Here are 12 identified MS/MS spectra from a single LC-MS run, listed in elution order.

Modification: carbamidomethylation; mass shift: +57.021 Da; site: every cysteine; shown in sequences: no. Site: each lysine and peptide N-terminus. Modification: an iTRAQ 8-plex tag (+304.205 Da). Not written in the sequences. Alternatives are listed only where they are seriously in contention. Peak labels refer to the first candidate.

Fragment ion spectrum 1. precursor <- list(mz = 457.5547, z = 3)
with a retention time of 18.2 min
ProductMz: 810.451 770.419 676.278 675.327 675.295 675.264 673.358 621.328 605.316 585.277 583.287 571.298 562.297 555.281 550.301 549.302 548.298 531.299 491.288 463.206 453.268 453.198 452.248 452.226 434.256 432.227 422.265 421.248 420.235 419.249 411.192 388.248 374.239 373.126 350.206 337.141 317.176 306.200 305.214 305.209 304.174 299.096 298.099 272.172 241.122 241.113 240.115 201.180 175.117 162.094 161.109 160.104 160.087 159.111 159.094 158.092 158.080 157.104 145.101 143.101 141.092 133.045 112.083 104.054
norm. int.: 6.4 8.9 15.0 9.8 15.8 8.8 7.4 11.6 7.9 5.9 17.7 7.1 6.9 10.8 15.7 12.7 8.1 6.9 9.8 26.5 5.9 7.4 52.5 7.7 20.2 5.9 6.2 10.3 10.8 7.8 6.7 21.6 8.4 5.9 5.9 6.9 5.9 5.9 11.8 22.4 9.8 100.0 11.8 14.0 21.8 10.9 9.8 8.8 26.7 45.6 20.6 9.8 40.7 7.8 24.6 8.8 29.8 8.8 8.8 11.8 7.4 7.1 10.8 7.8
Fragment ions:
  104.054 imm M
  158.092 y1-NH3
  175.117 y1
  305.214 whole tag
  452.248 b1
  463.206 y3
  583.287 b2
  675.295 y5
Best hit: M(ox)MIPDCQR [fairly confident]
Bonds covered: 5 of 7 | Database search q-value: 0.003

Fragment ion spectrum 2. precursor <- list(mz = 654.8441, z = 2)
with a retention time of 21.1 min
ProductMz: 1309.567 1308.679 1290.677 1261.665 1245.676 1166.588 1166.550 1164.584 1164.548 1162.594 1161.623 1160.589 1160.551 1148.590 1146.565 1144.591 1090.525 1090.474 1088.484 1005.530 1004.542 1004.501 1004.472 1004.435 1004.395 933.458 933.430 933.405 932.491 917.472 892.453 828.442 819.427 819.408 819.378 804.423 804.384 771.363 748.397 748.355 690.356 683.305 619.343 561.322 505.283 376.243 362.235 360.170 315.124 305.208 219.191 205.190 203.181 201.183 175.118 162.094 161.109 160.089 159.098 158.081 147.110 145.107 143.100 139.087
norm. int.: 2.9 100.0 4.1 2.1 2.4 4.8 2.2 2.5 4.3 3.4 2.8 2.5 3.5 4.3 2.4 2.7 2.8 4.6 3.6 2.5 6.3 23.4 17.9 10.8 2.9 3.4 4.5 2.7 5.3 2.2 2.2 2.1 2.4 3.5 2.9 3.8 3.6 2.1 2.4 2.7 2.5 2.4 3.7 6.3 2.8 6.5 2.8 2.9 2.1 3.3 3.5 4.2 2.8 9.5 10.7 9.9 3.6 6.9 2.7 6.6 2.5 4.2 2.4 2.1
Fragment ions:
  175.118 y1
  305.208 whole tag
  360.170 y3-NH3
  376.243 b1
  505.283 b2
  561.322 y5
  619.343 b3
  690.356 y6
  804.384 y7
  819.408 b5
  932.491 b6
  933.458 y8
  1308.679 parent
Best hit: AENEALAMR [fairly confident]
Bonds covered: 7 of 8 | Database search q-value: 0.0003

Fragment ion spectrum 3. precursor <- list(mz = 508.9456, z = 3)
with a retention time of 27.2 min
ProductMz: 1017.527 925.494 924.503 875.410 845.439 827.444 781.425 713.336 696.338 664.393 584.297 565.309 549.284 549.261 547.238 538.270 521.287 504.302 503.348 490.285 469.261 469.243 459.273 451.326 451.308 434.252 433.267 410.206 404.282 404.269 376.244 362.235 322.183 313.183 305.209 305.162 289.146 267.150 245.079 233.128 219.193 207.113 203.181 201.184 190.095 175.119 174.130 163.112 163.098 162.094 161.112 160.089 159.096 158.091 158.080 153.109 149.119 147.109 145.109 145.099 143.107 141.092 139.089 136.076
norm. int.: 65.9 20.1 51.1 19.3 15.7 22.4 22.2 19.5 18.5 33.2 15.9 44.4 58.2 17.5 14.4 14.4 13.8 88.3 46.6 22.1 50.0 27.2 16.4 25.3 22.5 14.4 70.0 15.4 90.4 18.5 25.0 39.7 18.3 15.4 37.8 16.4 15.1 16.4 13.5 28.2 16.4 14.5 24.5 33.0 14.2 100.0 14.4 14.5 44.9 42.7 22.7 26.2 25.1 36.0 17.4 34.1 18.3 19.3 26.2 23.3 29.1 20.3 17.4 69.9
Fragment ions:
  136.076 imm Y
  158.091 y1-NH3
  175.119 y1
  362.235 b1
  433.267 b2
  504.302 b3
  565.309 y5
  827.444 y7
  924.503 y8
Best hit: GAAPPYVYAVGR [fairly confident]
Bonds covered: 7 of 11 | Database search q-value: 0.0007

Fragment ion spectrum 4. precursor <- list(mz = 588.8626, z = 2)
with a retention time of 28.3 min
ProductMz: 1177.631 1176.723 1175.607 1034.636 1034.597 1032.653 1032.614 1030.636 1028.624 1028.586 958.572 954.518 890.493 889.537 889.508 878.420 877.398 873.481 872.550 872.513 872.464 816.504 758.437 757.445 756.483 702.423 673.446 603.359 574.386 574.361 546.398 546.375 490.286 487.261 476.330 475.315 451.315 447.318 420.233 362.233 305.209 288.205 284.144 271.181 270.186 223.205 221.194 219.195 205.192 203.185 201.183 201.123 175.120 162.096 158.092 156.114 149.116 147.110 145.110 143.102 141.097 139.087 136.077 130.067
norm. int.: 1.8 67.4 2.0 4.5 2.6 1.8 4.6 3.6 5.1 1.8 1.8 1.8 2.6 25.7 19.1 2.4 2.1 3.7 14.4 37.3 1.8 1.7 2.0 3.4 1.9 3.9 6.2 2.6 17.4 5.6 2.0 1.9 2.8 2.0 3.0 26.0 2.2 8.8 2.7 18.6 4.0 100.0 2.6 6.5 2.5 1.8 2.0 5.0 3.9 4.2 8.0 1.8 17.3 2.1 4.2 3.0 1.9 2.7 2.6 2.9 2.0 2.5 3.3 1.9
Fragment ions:
  158.092 y1-NH3
  175.120 y1
  201.123 VT internal
  271.181 y2-NH3
  288.205 y2
  362.233 b1
  447.318 a2
  475.315 b2
  546.398 a3
  574.386 b3
  673.446 b4
  702.423 y6
  756.483 b5-H2O
  889.537 b6
  1176.723 parent
Best hit: GLVVTDLR [confident]
Bonds covered: 6 of 7 | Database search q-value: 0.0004

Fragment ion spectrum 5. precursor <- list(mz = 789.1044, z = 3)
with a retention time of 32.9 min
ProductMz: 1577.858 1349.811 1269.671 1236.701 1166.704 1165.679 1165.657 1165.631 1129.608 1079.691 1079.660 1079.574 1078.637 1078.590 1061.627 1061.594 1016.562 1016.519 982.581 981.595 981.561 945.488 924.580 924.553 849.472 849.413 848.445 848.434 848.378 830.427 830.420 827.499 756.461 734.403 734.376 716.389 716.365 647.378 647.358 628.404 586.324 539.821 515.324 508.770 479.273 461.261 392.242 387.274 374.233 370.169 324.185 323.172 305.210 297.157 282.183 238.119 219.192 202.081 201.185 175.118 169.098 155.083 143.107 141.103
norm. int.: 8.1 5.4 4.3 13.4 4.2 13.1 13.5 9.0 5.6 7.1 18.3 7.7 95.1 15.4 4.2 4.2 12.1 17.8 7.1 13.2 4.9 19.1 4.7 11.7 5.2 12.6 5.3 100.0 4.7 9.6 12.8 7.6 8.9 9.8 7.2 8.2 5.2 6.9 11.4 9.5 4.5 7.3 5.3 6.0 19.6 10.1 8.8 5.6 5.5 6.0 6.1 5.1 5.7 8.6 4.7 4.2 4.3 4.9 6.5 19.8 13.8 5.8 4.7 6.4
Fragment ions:
  141.103 PA-CO internal
  169.098 PA internal
  175.118 y1
  202.081 SN internal
  297.157 PAQ internal
  305.210 whole tag
  370.169 PASN internal
  387.274 y3
  392.242 b1
  461.261 b2-H2O
  479.273 b2
  515.324 y4
  539.821 y10(2+)
  628.404 y5
  647.358 b4
  716.389 b5-H2O
  734.403 b5
  756.461 y6
  827.499 y7
  830.427 b6-H2O
  848.445 b6
  924.553 y8
  945.488 b7
  981.595 y9
  1016.519 b8
  1061.594 y10-NH3
  1078.637 y10
  1129.608 b9
  1165.679 y11
  1236.701 y12
  1269.671 b11-H2O
  1349.811 y13
Best hit: SSPASNPALASPGPAQLQLVR [confident]
Bonds covered: 18 of 20 | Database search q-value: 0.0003

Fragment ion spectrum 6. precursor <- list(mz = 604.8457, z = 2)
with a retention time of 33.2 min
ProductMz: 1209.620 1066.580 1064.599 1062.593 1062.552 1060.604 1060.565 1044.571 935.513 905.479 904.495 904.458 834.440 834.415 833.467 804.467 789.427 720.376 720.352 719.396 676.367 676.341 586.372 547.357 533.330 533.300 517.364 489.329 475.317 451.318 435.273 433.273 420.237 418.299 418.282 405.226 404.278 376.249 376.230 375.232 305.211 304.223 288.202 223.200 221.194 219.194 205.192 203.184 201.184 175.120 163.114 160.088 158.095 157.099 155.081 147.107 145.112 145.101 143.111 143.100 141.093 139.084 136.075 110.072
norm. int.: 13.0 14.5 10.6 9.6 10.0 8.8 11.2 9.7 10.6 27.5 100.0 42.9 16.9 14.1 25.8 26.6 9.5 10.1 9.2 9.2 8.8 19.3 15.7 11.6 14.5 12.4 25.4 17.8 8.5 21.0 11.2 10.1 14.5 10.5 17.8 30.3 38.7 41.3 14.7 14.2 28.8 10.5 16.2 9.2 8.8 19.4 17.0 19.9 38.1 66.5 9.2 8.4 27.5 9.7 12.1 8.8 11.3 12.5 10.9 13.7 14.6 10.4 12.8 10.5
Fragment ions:
  158.095 y1-NH3
  175.120 y1
  305.211 whole tag
  376.249 b1
  405.226 y3
  489.329 b2
  720.376 y6
  804.467 b5
  833.467 y7
  935.513 b6
Best hit: ALLSDMVR [confident]
Bonds covered: 5 of 7 | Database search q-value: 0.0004

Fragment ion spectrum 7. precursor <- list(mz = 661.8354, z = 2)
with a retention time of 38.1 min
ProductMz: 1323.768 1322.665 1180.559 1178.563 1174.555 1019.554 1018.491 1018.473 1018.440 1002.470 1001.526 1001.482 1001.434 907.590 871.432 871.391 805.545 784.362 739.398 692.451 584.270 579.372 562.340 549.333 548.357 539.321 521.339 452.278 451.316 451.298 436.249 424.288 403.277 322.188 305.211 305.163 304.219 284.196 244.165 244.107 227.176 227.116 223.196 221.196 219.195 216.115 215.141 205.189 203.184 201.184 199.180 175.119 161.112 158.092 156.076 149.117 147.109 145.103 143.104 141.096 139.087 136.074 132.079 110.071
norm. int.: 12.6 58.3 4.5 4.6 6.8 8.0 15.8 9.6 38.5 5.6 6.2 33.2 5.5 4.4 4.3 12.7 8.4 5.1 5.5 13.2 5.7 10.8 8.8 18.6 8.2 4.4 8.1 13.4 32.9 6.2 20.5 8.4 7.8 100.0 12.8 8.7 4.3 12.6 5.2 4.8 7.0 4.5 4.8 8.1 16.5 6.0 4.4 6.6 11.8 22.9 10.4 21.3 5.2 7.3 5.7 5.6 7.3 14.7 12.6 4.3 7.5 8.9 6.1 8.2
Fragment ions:
  158.092 y1-NH3
  175.119 y1
  305.163 y2-NH3
  305.211 whole tag
  322.188 y2
  424.288 a1
  452.278 b1
  539.321 b2
  739.398 b4
  784.362 y6
  871.391 y7
  1001.482 b6
  1322.665 parent
Best hit: FSAEFDFR [confident]
Bonds covered: 5 of 7 | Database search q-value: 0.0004

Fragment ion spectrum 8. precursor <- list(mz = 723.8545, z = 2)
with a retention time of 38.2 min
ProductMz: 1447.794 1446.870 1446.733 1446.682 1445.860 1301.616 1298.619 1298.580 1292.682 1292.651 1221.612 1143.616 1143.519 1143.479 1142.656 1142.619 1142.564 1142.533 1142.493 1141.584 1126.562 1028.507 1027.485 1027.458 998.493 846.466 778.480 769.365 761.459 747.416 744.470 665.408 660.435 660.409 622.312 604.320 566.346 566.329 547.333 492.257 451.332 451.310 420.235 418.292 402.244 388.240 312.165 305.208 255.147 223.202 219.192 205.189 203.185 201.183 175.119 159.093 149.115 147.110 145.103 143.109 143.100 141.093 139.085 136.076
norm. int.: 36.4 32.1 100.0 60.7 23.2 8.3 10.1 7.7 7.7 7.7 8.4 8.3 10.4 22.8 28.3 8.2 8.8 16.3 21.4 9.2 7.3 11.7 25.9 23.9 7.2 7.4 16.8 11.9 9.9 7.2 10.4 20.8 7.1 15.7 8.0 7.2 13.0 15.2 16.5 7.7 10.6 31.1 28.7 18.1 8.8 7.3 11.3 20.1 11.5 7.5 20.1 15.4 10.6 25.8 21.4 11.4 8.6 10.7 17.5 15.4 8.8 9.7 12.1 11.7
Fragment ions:
  136.076 imm Y
  159.093 imm W
  175.119 y1
  255.147 y2-NH3
  312.165 y3-NH3
  420.235 b1
  492.257 y4
  622.312 b3
  1027.485 y8
Best hit: DMAFWYGPR [fairly confident]
Bonds covered: 4 of 8 | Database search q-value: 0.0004

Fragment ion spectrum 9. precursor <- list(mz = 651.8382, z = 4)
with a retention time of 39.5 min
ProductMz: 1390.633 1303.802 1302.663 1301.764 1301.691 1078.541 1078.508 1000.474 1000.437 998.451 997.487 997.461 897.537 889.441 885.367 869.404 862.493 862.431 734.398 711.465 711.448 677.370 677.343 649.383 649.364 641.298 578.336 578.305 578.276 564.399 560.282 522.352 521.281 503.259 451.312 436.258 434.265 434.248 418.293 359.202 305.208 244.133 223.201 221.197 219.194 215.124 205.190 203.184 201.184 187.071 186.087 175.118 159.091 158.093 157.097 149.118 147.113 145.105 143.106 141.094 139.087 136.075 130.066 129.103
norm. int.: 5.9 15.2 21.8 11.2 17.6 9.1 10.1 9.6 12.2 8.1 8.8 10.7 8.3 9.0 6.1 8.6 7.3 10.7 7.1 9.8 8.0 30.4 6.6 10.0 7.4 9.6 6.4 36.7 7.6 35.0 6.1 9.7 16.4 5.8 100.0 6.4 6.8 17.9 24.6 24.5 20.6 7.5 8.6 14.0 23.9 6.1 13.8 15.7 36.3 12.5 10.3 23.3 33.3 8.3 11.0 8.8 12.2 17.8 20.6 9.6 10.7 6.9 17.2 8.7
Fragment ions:
  159.091 imm W
  434.248 b1
  451.312 y1
  521.281 b2
  564.399 y2
  578.305 b3
  677.370 b4
  711.465 y3
  734.398 b5
  897.537 y5
  1078.541 b8
  1302.663 parent(2+)
  1390.633 b11-H2O
Best hit: ESGVGQTDWSGVEAGEFLK [confident]
Bonds covered: 10 of 18 | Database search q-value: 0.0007

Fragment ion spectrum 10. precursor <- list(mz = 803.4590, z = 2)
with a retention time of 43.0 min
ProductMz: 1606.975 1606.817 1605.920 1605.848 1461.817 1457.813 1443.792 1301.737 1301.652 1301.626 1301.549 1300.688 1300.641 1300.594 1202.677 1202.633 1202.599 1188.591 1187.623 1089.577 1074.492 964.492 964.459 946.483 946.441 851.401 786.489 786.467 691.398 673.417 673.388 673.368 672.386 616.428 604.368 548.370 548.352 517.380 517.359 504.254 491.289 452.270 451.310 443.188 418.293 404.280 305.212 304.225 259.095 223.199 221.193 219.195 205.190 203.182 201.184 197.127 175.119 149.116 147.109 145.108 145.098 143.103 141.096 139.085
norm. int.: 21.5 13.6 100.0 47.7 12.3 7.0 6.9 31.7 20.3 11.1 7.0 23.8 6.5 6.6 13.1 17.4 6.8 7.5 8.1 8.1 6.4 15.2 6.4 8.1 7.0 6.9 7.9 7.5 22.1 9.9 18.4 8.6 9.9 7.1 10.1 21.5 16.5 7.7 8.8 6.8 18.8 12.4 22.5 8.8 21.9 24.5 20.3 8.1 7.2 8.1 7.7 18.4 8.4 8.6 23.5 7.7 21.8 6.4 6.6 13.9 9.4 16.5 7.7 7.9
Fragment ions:
  175.119 y1
  305.212 whole tag
  404.280 b1
  517.359 b2
  616.428 b3
  1089.577 y9
  1202.633 y10
  1605.920 parent
Best hit: VIVLWTANTER [fairly confident]
Bonds covered: 4 of 10 | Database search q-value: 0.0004

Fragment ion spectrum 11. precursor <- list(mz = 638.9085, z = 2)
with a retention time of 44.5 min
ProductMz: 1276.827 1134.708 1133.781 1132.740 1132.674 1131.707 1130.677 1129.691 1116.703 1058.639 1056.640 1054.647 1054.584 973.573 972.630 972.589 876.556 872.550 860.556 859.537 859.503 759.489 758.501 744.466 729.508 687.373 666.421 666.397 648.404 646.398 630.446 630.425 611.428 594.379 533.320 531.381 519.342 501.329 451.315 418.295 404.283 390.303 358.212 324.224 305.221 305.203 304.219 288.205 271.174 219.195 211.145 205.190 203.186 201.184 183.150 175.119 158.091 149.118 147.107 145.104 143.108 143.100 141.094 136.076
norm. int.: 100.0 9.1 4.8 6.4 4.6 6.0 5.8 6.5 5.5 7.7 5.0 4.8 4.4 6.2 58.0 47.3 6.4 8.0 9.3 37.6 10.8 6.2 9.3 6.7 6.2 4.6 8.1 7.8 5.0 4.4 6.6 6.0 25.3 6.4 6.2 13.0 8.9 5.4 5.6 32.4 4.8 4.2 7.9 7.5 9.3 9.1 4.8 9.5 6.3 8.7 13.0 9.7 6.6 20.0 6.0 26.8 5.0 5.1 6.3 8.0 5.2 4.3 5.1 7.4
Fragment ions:
  158.091 y1-NH3
  175.119 y1
  271.174 y2-NH3
  288.205 y2
  358.212 FPL internal
  390.303 a1
  418.295 b1
  501.329 b2-H2O
  519.342 b2
  611.428 y5
  648.404 b3-H2O
  666.421 b3
  758.501 y6
  859.537 y7
  876.556 b5
Best hit: LTFPLIIR [fairly confident]
Bonds covered: 6 of 7 | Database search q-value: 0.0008

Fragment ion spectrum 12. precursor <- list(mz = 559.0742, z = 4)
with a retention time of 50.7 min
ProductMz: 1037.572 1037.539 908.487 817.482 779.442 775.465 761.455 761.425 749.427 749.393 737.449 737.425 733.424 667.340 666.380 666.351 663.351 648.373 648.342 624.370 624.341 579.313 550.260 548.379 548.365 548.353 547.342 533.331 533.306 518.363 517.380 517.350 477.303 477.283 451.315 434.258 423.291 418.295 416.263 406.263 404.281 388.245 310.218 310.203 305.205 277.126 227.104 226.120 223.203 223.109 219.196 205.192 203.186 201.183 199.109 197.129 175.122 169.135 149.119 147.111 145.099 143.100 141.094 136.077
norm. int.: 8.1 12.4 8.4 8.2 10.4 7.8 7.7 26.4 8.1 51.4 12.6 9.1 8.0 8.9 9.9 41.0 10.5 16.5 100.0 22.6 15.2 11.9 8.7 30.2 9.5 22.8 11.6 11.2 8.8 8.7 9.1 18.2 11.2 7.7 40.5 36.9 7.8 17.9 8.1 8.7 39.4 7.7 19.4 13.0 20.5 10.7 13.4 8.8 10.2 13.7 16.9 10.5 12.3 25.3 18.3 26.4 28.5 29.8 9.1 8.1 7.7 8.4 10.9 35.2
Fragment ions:
  418.295 b1
  423.291 PVLI internal
  451.315 y1
  533.331 b2
  548.365 y2
  648.342 b3
  761.425 b4
  908.487 b5
  1037.539 b6
Best hit: LDDIFEPVLIPEPK [confident]
Bonds covered: 8 of 13 | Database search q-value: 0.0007

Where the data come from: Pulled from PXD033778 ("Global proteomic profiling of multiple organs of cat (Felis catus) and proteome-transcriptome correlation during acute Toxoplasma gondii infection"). Species of origin: Felis catus. Conditions of this sample: time: 7 days post-infection. Protein cleavage by trypsin. The peptides were measured on TripleTOF 5600.